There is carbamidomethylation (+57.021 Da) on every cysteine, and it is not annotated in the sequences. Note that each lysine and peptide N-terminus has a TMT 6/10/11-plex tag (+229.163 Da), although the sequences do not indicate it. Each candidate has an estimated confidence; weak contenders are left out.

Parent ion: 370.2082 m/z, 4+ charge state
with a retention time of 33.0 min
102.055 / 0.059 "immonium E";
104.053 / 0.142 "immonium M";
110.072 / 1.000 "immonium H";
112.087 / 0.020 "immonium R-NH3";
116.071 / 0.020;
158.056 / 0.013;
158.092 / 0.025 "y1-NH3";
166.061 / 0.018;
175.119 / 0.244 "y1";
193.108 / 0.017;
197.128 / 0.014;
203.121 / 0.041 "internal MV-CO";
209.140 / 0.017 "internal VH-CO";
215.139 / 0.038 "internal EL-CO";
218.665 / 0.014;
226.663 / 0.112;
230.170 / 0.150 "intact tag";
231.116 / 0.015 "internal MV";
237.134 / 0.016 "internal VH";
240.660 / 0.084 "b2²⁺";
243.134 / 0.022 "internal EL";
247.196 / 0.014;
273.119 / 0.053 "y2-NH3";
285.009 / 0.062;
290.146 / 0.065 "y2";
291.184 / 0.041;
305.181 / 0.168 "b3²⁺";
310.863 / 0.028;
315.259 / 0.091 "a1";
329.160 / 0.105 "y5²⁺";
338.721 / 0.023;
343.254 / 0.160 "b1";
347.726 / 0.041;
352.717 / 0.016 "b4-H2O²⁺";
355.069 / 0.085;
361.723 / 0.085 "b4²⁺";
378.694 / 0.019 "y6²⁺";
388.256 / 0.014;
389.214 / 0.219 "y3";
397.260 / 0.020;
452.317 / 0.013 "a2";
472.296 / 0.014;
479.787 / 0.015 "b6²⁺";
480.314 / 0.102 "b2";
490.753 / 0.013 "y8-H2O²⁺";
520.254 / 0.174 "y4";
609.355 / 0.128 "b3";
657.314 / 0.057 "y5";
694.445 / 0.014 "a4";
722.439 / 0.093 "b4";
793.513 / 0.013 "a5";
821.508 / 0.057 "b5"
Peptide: IHELVHMVDR - leaning
Neutral mass: 1476.804 Da

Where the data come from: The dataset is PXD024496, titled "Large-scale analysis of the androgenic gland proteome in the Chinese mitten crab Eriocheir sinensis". The sample is from Eriocheir sinensis. Conditions of this sample: material: androgenic gland. Proteins were subjected to digestion with trypsin. Instrument = Q Exactive HF; fragmentation = HCD.